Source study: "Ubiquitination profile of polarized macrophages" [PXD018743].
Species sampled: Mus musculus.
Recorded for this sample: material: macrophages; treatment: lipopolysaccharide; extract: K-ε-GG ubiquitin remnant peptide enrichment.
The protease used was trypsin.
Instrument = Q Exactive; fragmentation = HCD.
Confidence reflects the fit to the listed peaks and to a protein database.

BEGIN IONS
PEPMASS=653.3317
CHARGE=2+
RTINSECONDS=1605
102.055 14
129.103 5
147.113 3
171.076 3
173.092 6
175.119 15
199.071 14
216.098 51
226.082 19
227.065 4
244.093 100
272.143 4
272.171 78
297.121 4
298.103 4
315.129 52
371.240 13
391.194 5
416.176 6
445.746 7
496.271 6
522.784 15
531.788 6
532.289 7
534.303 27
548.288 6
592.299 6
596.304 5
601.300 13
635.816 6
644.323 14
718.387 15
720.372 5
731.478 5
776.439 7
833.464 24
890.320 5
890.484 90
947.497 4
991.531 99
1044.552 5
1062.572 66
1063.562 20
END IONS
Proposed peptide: NEATGGK[GG]YVPR (prob. 99%)
PTMs: a diglycine remnant of ubiquitin on K7
Chemical formula: C55H88N18O19
Monoisotopic mass: 1304.6473 Da
Error: +1.2 ppm
Explained intensity: 86%
Bond coverage: 10 of 10
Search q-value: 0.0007
Measured neutral mass: 1304.649 Da
Specificity: one end was not made by the enzyme
Fragment annotation: 244.093 = b2; 991.531 = y8; 890.484 = y7; 272.171 = y2; 1062.572 = y9; 315.129 = b3; 216.098 = a2; 534.303 = y4; 833.464 = y6; 226.082 = b2-H2O; 175.119 = y1; 522.784 = y9-H2O++; 102.055 = immonium E; 644.323 = precursor-H2O++; 371.240 = y3; 445.746 = y7++; 776.439 = y5; 532.289 = y9++ isotope; 496.271 = y8++; 531.788 = y9++; 173.092 = int. AT; 416.176 = b4; 1044.552 = y9-H2O; 596.304 = y10++; 227.065 = b2-NH3; 297.121 = b3-H2O; 298.103 = b3-NH3